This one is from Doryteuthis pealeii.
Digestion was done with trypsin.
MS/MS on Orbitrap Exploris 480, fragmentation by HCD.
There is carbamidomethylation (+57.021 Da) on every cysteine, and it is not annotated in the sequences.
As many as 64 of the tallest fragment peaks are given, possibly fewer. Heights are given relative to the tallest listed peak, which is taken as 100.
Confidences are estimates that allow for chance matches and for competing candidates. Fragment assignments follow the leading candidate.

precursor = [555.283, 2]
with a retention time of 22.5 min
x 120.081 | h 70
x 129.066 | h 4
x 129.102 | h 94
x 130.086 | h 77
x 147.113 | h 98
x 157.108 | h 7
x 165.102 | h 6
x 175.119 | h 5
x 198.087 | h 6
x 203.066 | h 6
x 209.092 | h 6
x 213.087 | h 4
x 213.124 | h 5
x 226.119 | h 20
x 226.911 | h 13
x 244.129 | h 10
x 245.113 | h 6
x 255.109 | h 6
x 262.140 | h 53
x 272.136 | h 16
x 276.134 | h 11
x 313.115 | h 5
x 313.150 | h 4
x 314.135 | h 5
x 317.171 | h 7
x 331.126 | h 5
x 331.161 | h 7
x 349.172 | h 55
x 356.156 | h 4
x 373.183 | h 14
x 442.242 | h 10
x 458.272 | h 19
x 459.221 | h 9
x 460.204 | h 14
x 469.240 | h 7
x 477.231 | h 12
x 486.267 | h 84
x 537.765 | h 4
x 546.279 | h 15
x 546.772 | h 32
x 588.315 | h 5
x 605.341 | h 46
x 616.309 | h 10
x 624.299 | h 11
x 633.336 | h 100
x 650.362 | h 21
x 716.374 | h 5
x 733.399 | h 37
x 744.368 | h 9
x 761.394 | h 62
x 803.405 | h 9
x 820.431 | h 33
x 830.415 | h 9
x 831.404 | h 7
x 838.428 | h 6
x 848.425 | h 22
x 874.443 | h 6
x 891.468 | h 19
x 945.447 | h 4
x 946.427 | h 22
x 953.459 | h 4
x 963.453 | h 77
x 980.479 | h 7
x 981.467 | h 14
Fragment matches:
- 147.113: y1
- 262.140: y2
- 349.172: y3
- 477.231: y4
- 624.299: y5
- 838.428: y7
- 953.459: y8
- 272.136: b2
- 373.183: b3
- 486.267: b4
- 633.336: b5
- 317.171: b5++
- 761.394: b6
- 848.425: b7
- 963.453: b8
- 129.102: y1-H2O
- 130.086: y1-NH3
- 244.129: y2-H2O
- 245.113: y2-NH3
- 331.161: y3-H2O
- 459.221: y4-H2O
- 460.204: y4-NH3
- 255.109: b2-NH3
- 356.156: b3-NH3
- 469.240: b4-NH3
- 616.309: b5-NH3
- 744.368: b6-NH3
- 830.415: b7-H2O
- 831.404: b7-NH3
- 945.447: b8-H2O
- 946.427: b8-NH3
- 458.272: a4
- 605.341: a5
- 733.399: a6
- 820.431: a7
- 546.279: p-H2O++
- 546.772: p-NH3++
- 203.066: int(SD)
- 276.134: int(FQ)
- 313.115: int(QSD-H2O)
- 331.126: int(QSD)
- 120.081: immonium F
Likeliest peptide: RDTLFQSDK (confidence 99%)
Mods: none
Calculated monoisotopic mass: 1108.5513 Da
Explained intensity: 87%
Bond coverage: 8 of 8
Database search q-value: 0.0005
Stretches of unproven order: none